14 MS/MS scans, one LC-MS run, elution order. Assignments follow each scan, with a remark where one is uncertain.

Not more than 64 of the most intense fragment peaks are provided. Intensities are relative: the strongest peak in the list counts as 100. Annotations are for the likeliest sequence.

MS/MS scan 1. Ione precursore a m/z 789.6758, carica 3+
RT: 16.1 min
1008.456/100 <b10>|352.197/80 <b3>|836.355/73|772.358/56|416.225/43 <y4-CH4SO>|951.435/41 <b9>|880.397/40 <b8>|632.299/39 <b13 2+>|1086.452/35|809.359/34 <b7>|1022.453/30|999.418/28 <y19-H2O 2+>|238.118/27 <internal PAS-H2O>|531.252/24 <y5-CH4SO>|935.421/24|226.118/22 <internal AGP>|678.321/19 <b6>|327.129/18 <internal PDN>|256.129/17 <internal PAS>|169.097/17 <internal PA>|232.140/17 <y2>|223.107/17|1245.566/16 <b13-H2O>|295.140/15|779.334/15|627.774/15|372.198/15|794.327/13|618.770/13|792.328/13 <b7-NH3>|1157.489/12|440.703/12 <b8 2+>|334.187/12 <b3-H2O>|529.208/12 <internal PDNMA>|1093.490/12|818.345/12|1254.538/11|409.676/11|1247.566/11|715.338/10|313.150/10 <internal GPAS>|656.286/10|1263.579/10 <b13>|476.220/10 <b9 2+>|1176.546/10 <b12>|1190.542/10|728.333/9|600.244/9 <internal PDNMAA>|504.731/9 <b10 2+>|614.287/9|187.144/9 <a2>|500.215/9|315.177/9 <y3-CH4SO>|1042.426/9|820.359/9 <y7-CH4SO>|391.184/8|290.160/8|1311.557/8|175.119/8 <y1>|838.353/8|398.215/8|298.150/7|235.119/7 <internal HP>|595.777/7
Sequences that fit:
#1 TLHPDNMAAGPASYGM(cam)TDTM(ox)GR, 55%
#2 TLHPDNMAAGPASYGMTD(cam)TM(ox)GR, 15%
Localization is not certain.
Measured neutral mass: 2366.006 Da

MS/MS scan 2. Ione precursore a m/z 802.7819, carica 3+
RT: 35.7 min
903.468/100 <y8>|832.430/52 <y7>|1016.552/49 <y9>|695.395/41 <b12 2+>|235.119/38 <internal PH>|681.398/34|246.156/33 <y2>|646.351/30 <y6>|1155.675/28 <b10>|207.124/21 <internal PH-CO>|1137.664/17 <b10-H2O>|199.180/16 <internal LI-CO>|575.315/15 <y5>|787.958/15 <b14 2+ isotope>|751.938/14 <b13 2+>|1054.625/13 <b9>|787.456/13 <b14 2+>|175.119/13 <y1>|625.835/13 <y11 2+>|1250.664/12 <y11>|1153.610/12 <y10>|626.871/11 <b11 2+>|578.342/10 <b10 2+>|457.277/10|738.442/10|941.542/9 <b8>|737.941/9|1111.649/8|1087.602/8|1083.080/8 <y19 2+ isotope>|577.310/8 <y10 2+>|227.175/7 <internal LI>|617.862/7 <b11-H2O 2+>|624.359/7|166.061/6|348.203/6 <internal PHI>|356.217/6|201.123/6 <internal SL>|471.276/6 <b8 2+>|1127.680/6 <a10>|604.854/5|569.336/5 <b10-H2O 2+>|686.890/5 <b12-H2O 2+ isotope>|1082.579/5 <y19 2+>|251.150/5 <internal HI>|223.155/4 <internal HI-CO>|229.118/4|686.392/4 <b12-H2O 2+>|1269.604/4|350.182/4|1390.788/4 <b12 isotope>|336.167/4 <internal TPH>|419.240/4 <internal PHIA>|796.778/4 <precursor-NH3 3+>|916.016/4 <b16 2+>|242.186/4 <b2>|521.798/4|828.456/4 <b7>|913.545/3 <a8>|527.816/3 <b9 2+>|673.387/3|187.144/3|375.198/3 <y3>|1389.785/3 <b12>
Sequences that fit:
#1 IKDSDRLIITPHIAWASLEAR isolated at M+1, 99%
Modified residues: none; Formula: C108H177N31O31; Backbone bonds with an ion: 14 of 20; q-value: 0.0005; Measured neutral mass: 2405.324 Da (M+1 peak); Residues the ladder does not order: I1-K2, D3-L7, S17-L18

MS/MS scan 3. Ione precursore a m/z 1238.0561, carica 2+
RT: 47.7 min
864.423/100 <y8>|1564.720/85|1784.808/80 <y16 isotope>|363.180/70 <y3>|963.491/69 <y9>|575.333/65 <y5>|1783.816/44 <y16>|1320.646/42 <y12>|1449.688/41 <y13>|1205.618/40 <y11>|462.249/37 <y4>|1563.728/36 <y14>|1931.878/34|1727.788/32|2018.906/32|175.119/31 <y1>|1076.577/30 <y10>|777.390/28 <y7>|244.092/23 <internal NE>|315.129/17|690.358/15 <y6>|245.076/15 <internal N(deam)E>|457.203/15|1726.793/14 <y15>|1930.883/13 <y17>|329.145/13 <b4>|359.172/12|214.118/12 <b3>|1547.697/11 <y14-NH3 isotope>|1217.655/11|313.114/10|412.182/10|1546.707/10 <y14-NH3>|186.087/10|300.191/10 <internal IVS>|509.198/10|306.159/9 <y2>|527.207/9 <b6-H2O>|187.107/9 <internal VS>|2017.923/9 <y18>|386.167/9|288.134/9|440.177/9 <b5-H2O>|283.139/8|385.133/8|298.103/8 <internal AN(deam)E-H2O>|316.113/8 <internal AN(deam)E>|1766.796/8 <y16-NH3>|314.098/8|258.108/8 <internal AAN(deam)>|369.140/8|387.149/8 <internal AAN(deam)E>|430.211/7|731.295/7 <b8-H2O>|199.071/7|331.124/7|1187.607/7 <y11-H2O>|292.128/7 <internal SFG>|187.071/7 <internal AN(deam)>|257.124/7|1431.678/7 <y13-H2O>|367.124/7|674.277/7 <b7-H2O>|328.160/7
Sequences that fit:
#1 AAAN(deam)ESFGYNEDEIVSSDIVGMR, 50%
#2 AAANESFGYN(deam)EDEIVSSDIVGMR, 10%
Localization is not certain.
Measured neutral mass: 2474.098 Da

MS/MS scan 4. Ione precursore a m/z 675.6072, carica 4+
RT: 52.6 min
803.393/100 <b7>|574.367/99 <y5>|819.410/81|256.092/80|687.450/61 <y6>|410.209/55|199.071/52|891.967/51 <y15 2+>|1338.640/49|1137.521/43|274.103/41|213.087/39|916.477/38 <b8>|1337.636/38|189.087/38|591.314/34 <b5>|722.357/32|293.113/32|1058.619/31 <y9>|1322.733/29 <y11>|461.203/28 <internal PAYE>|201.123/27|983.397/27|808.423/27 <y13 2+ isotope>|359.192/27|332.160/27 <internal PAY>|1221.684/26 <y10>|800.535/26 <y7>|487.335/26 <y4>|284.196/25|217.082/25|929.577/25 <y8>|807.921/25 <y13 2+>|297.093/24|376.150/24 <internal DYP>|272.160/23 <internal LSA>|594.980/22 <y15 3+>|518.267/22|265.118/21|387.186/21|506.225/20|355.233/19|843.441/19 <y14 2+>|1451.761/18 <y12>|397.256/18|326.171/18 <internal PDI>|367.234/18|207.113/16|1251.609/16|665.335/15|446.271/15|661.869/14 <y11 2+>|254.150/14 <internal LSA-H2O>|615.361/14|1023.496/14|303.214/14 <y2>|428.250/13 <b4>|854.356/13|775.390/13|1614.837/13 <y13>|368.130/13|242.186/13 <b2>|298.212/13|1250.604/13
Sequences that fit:
#1 IKADYPDIPAYETYEELLSAIRK isolated at M+1, 99%
Modified residues: none; Formula: C124H192N28O39; Backbone bonds with an ion: 17 of 22; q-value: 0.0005; Measured neutral mass: 2698.400 Da (M+1 peak); Residues the ladder does not order: I1-K2, A3-D4, P6-D7, A20-I21, R22-K23

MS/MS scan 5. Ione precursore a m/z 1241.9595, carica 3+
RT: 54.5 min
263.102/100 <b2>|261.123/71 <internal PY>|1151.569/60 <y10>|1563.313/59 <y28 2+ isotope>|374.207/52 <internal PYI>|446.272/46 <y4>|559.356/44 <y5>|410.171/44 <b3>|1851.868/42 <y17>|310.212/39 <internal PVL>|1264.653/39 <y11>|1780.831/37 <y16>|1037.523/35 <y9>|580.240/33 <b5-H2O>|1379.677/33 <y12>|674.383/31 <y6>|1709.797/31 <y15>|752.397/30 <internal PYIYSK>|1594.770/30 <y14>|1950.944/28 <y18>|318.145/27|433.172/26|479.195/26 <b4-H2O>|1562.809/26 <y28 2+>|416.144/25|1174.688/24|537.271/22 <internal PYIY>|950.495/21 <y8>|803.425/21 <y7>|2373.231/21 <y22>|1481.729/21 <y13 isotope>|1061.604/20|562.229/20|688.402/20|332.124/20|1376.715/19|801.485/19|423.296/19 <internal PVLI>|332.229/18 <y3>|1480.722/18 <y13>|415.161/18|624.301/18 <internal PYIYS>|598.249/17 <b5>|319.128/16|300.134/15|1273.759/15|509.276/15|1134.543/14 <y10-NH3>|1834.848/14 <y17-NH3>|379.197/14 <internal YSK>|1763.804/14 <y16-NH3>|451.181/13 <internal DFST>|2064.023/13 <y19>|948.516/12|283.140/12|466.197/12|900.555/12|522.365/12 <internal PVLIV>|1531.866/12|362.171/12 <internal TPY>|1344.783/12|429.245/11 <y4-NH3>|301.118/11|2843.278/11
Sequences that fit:
#1 FDFSTPYIYSKPVLIVAADNTDINSFEDINGKK isolated at M+2, 99%
Modified residues: none; Formula: C171H257N39O54; Backbone bonds with an ion: 21 of 32; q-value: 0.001; Measured neutral mass: 3722.857 Da (M+2 peak); Residues the ladder does not order: F1-D2, S4-T5, P6-K11, P12-L14, G31-K33

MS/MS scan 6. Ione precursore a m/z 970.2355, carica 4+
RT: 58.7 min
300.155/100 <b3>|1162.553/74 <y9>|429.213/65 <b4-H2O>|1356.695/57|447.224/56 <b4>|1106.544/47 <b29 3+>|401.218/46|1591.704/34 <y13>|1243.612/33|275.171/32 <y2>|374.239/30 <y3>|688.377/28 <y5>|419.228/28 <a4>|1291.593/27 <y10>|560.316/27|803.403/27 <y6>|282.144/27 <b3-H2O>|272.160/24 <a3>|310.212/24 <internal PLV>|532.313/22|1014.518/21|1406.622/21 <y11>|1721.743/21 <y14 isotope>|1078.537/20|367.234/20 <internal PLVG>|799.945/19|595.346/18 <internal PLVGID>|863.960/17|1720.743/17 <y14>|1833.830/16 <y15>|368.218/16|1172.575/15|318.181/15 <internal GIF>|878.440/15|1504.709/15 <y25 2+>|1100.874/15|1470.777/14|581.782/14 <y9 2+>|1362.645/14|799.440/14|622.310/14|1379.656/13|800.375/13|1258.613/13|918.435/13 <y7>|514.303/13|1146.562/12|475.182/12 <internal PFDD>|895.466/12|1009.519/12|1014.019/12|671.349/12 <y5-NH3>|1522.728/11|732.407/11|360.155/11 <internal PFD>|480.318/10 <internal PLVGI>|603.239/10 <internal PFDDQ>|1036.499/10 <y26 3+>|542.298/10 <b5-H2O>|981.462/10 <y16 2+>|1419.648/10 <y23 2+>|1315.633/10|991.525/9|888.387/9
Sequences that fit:
#1 EGIFIPLVGIDHYNYAIKLEGQDEPFDDQWVQK isolated at M+1, 98%
Modified residues: none; Formula: C180H262N42O54; Backbone bonds with an ion: 18 of 32; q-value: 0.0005; Measured neutral mass: 3876.913 Da (M+1 peak); Residues the ladder does not order: E1-I3, I5-L7, G9-I10, D11-I17, G21-Q22, P25-F26, Q32-K33

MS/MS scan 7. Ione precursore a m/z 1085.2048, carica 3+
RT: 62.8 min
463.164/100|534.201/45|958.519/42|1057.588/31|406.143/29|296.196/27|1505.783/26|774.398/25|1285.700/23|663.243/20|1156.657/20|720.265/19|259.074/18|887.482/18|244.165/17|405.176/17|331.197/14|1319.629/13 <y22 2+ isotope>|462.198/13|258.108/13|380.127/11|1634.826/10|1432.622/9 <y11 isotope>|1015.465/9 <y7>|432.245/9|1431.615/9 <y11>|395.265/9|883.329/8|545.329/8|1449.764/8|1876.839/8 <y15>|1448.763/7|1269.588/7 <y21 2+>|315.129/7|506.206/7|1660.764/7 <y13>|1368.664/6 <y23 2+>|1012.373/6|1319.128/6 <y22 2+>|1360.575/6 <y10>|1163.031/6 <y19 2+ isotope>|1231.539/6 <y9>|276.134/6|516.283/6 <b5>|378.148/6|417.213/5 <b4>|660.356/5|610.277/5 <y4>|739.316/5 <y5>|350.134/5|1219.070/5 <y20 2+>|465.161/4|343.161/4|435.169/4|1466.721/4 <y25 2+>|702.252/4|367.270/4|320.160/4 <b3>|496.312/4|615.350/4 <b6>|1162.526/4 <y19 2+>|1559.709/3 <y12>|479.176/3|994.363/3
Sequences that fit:
#1 YGVPVVVTLNSFVTDTKAETDYIEQFC(cam)R isolated at M+2, 90%
Modified residues: carbamidomethylation on C27; Formula: C146H223N35O47S; Backbone bonds with an ion: 16 of 27; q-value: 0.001; Measured neutral mass: 3252.593 Da (M+2 peak); Residues the ladder does not order: Y1-V3, N10-V13, T14-D15, T20-D21, Y22-I23, Q25-R28

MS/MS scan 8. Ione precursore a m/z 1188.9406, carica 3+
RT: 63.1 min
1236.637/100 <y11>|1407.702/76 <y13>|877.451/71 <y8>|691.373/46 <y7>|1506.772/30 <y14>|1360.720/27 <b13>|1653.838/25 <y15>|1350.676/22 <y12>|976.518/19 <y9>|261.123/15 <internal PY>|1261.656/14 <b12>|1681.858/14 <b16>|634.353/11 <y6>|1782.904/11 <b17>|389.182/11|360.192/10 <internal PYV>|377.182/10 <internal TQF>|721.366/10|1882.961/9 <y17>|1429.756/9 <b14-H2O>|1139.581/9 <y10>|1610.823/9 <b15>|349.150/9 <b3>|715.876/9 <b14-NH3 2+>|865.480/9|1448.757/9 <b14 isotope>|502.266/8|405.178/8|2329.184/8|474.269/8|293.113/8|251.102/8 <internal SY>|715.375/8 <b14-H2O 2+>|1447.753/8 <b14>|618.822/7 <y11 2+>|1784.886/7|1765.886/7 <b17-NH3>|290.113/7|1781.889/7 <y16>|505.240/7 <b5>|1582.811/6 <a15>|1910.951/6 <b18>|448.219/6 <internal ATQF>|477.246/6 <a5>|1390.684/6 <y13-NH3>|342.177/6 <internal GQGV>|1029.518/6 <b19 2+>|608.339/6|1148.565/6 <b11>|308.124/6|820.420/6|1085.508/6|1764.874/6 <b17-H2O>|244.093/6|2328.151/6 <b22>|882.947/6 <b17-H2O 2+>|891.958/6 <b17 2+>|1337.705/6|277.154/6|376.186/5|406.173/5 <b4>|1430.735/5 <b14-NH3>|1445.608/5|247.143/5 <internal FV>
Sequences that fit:
#1 YGQGVSDVRVSLVSYATQFVGNPYVWGGTSLTR isolated at M+1, 99%
Modified residues: none; Formula: C161H243N43O49; Backbone bonds with an ion: 20 of 32; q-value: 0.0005; Measured neutral mass: 3563.800 Da (M+1 peak); Residues the ladder does not order: Y1-Q3, S6-S11, G28-R33

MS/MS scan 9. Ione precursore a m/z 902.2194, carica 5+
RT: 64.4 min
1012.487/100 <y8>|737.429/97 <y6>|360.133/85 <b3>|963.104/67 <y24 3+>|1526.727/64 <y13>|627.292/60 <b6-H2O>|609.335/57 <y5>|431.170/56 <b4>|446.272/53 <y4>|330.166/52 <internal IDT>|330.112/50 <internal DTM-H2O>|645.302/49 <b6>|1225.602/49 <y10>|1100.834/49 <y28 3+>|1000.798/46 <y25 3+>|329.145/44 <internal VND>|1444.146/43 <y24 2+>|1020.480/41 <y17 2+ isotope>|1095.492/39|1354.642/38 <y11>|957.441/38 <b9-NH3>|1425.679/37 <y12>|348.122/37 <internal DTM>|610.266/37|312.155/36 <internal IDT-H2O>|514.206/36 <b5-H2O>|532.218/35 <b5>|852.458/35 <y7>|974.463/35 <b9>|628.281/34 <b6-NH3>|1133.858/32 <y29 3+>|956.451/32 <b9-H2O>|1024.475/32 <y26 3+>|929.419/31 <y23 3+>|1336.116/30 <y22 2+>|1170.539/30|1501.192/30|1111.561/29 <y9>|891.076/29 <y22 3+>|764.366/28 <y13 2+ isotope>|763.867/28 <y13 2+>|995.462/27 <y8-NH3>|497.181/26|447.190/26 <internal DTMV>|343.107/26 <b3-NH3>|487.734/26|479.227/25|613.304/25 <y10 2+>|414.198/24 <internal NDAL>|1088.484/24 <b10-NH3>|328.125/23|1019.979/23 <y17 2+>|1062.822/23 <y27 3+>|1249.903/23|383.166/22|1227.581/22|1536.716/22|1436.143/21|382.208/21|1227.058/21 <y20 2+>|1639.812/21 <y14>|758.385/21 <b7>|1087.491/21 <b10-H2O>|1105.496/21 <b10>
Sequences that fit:
#1 MNNATIIDTMVNDALTDAFNHYHMMITAENVC(cam)DKYGITR isolated at M+3, 85%
#2 MNNATIIDTMVN(deam)DALTDAFNHYHMMITAENVC(cam)DKYGITR isolated at M+2, 15%
Either deamidation, or the instrument picked a heavier isotope.
Modified residues: carbamidomethylation on C32; Formula: C191H299N53O63S5; Backbone bonds with an ion: 27 of 38; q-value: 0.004; Measured neutral mass: 4506.061 Da (M+3 peak); Residues the ladder does not order: M1-N3, D8-T9, A18-F19, N20-Y22, H23-M25, G36-R39

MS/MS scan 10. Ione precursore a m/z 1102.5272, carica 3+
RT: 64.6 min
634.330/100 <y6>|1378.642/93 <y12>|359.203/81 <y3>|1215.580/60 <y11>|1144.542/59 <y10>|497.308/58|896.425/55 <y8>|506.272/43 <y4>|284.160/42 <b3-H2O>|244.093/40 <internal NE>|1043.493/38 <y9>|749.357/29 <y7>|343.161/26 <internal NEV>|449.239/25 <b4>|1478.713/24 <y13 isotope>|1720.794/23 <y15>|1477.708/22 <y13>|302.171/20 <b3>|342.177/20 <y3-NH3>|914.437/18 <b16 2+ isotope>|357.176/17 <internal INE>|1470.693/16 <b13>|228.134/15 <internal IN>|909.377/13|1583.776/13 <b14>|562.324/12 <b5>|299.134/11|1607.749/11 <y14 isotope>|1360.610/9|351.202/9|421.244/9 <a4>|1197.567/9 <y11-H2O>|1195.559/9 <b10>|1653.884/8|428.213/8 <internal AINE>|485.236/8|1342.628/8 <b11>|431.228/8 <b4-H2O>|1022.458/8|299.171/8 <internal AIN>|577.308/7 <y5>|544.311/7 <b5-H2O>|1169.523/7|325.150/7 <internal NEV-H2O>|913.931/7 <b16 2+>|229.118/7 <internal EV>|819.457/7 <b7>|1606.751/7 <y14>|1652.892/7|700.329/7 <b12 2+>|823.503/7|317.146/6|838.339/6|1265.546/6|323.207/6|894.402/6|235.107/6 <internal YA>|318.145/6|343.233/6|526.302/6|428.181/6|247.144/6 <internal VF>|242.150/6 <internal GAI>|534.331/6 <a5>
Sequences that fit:
#1 TTVFIKEM(ox)NDFGAINEVYATFFDGAFPSR isolated at M+2, 95%
Modified residues: oxidation on M8; Formula: C152H219N35O46S; Backbone bonds with an ion: 21 of 28; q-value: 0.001; Measured neutral mass: 3304.560 Da (M+2 peak); Residues the ladder does not order: T1-V3, K6-E7, M8-D10, P27-R29

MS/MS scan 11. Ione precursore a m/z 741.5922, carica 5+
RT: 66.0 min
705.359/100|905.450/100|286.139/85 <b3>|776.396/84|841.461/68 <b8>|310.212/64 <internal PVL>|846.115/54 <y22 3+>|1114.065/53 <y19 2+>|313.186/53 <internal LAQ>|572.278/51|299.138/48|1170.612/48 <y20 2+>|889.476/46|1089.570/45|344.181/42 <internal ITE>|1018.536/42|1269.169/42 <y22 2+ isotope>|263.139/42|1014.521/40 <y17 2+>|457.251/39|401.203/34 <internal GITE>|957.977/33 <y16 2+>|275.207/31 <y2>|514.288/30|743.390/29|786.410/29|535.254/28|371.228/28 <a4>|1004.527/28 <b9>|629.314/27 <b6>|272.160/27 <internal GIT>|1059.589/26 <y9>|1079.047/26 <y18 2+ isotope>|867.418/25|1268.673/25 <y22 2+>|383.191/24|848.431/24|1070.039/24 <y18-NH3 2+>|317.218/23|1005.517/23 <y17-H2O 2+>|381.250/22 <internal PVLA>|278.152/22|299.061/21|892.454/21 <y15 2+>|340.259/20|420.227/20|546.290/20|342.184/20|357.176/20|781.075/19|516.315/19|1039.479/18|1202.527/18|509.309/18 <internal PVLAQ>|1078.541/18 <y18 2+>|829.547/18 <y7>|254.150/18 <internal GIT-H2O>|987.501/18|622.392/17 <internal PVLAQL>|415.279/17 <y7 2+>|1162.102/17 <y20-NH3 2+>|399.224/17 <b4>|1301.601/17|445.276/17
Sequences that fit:
#1 DLGITELVYYPVLAQLMEEHTDIDDLKEAIKK isolated at M+1, 90%
Modified residues: none; Formula: C167H268N38O54S; Backbone bonds with an ion: 15 of 31; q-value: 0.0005; Measured neutral mass: 3702.925 Da (M+1 peak); Residues the ladder does not order: D1-G3, T5-E6, L7-V8, P11-V12, E18-I23, L26-I30

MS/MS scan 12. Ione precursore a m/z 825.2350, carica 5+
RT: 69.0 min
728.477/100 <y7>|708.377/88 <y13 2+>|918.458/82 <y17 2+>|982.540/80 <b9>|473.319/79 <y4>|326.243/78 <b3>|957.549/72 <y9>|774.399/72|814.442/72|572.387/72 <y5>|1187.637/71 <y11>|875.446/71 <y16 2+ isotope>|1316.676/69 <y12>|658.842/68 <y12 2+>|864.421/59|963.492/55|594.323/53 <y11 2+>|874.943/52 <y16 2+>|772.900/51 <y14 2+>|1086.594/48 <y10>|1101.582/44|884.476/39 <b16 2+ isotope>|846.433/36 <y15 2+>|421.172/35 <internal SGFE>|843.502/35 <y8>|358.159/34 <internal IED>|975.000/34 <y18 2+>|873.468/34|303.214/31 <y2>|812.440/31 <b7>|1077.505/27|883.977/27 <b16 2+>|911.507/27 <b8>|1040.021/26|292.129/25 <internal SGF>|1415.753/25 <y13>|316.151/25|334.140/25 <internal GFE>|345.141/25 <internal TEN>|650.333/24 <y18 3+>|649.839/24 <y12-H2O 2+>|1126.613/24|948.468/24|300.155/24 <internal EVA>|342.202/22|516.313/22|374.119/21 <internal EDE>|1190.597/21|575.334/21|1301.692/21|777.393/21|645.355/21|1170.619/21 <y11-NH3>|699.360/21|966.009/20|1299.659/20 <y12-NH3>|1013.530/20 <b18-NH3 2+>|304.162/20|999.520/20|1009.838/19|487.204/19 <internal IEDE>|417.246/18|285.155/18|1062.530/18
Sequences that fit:
#1 VLIIEDEVAIADLEKDYLELSGFEVETENDGVVGLKR isolated at M+2, 99%
Modified residues: none; Formula: C183H295N43O64; Backbone bonds with an ion: 20 of 36; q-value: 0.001; Measured neutral mass: 4121.139 Da (M+2 peak); Residues the ladder does not order: V1-I3, I4-E7, I10-D16, Y17-E19, G31-V32, G34-L35, K36-R37

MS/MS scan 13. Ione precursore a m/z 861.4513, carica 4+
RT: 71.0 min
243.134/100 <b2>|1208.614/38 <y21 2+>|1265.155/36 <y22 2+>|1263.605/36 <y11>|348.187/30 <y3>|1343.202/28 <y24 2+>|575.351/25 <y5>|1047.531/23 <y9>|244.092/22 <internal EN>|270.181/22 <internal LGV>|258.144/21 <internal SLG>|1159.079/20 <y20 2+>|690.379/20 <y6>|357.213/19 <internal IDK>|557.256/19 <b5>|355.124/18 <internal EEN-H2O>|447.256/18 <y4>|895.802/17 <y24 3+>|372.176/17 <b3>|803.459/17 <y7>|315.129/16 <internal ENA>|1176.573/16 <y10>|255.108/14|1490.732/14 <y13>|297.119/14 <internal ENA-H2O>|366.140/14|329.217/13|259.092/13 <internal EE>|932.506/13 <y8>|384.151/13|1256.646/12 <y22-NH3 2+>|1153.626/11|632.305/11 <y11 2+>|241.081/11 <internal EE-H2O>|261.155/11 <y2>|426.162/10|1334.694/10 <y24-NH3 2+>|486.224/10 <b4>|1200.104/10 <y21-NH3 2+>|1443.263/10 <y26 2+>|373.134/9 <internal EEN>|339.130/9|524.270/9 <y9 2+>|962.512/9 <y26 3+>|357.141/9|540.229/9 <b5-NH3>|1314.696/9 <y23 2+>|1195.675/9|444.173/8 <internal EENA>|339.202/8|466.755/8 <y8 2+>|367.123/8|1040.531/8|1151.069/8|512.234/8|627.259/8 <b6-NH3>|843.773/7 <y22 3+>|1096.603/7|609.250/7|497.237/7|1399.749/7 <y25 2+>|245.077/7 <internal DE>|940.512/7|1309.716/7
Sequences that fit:
#1 LEENASLGVIVDEVREVVNLSEDEIDKVSNK isolated at M+1, 99%
Modified residues: none; Formula: C146H245N39O56; Backbone bonds with an ion: 21 of 30; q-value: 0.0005; Measured neutral mass: 3441.776 Da (M+1 peak); Residues the ladder does not order: L1-E2, D12-V18, N19-L20, N30-K31

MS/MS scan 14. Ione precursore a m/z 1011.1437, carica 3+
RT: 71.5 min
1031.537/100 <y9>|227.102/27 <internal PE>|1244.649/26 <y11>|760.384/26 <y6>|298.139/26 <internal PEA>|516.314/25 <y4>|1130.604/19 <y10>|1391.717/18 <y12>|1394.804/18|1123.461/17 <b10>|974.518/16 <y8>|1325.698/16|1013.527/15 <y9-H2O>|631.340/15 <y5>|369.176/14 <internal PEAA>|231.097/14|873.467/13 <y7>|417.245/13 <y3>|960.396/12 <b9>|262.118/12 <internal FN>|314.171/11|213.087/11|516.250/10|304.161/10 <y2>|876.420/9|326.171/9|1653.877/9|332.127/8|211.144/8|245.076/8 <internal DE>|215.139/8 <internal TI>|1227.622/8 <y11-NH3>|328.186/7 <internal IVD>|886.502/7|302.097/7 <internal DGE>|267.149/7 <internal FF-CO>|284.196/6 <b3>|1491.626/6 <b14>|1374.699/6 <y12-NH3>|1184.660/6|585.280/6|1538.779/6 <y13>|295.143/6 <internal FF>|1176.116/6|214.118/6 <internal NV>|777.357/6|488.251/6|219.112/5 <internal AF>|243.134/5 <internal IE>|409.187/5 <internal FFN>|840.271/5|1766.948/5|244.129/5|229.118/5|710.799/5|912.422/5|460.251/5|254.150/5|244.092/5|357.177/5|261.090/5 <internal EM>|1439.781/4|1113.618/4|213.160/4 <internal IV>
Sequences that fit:
#1 AIVDGEMDEYPEAAFFNVGTIEDVIER isolated at M+2, 99%
Modified residues: none; Formula: C134H201N31O47S; Backbone bonds with an ion: 15 of 26; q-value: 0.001; Measured neutral mass: 3030.409 Da (M+2 peak); Residues the ladder does not order: A1-V3, D4-E9, P11-A14, E26-R27

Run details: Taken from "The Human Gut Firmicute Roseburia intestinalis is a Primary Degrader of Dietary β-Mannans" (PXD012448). The sample under study is from Roseburia intestinalis L1-82. Mid-exponential cultures; bead-beating lysis, TCA precipitation, SDS-PAGE cut into five slices, in-gel tryptic digestion, C18 ZipTip desalting; nanoLC-MS/MS on Q Exactive; MaxQuant label-free quantification. Recorded for this sample: strain: L1-82; genome: PRJNA30005; medium: YCFA with 0.5% glucose; time: mid-exponential phase. Digestion was done with trypsin. How were the spectra acquired? On Q Exactive, using HCD.